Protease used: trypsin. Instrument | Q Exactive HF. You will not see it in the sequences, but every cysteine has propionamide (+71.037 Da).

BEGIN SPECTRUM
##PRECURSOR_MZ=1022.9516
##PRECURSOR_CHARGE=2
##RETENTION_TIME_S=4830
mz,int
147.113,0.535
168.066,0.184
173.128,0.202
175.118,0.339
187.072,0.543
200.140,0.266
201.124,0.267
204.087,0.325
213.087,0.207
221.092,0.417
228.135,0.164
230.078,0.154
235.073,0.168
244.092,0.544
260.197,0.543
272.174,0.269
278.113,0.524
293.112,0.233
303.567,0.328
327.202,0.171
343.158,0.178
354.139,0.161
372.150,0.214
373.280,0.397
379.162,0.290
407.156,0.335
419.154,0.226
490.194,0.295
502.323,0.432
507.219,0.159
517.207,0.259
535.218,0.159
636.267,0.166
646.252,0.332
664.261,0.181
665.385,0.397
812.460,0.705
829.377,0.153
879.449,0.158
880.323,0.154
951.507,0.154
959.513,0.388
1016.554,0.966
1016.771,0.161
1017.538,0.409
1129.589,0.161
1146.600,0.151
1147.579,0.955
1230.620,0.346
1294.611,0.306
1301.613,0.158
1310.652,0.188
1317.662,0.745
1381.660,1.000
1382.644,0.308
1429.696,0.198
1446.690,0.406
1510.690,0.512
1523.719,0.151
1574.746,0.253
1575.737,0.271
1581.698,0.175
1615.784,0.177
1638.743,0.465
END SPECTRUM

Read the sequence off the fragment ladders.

The precursor, m/z 1022.9516 with charge state 2+, has neutral mass 2043.889 Da.

From the C-terminus, the y series, with water plus one proton (19.018) as its origin:
y1 147.113: +128.095 = K
y2 260.197: +113.084 = L/I
y3 373.280: +113.083 = L/I
y4 502.323: +129.043 = E
y5 665.385: +163.062 = Y
y6 812.460: +147.075 = F
y7 959.513: +147.053 = F
y8 1016.554: +57.041 = G
y9 1147.579: +131.025 = M
y10 1294.611: +147.032 = M(+15.99)
y11 1381.660: +87.049 = S
y12 1510.690: +129.030 = E
y ion 1638.743: +128.053 = tentatively Q, or A + G, order unknown
Gap between the last y ion and the whole peptide (MH+): 406.15 = an unread stretch

b-ion series, N-terminus onward, starting at 1.007 (a proton):
b2 221.092: +220.085 = tentatively G + Y, order unknown
b3 278.113: +57.021 = G
b4 407.156: +129.043 = E
b ion 535.218: +128.062 = tentatively Q, or A + G, order unknown
b ion 664.261: +129.043 = E

From these steps alone: <220.085>GE<128.062>ESM[Oxidation]MGFFYELLK. Leu and Ile weigh the same, so both are written L.

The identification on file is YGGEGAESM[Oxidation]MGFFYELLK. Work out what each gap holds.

YG weighs 220.085, for the gap of 220.085.
GA weighs 128.059, for the gap of 128.062.
The whole peptide comes to 2043.896 Da, against 2043.889 measured.

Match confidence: confident
Ions assigned:
1381.660: y11
1016.554: y8
1147.579: y9
812.460: y6
244.092: int GGE
260.197: y2
187.072: int GE
147.113: y1
278.113: b3
1510.690: y12
1638.743: y14
502.323: y4
221.092: b2
1446.690: y12-CH4SO
373.280: y3
665.385: y5
959.513: y7
1230.620: y10-CH4SO
407.156: b4
646.252: b7-H2O
1294.611: y10
379.162: a4
1575.737: y14-CH4SO isotope
517.207: b6-H2O
1574.746: y14-CH4SO
293.112: int YE
664.261: b7
235.073: int SM[Oxidation]
1129.589: y9-H2O
535.218: b6
507.219: a6
880.323: b9-H2O